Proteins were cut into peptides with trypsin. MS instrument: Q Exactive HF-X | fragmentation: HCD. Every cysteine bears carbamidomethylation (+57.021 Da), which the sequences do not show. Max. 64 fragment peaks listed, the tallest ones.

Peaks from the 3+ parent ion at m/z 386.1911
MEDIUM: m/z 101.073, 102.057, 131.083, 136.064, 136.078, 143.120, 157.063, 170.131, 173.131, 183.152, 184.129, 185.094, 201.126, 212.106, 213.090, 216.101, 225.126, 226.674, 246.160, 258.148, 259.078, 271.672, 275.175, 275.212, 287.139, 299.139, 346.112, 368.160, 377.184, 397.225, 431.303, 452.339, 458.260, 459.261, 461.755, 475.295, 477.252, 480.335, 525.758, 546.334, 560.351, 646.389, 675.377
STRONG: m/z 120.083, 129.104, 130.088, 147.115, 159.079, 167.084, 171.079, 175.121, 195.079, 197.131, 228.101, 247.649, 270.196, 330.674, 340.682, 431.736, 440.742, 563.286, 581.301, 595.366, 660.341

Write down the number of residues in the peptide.
Peptide length = 9 residues.

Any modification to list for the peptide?
Yes; oxidation on M2.

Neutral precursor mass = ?
1155.551 Da, which is the difference m/z − 1.00728 multiplied by 3.

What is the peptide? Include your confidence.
{"EM[+15.9949]SLADYRR": "99%"}

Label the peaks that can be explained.
247.649 (y3++), 440.742 (y7++), 340.682 (y5++), 175.121 (y1), 431.736 (y7-H2O++), 102.057 (a1), 397.225 (y6++), 259.078 (b2-H2O), 136.078 (immonium Y), 346.112 (b3-H2O), 213.090 (b2-CH4SO)
Probable second peptide in the scan: RLPIDEGVKK (3+), giving 147.115 (y1), 270.196 (b2), 275.212 (y2), 431.303 (y4), 480.335 (b4), 560.351 (y5), 595.366 (b5), 675.377 (y6)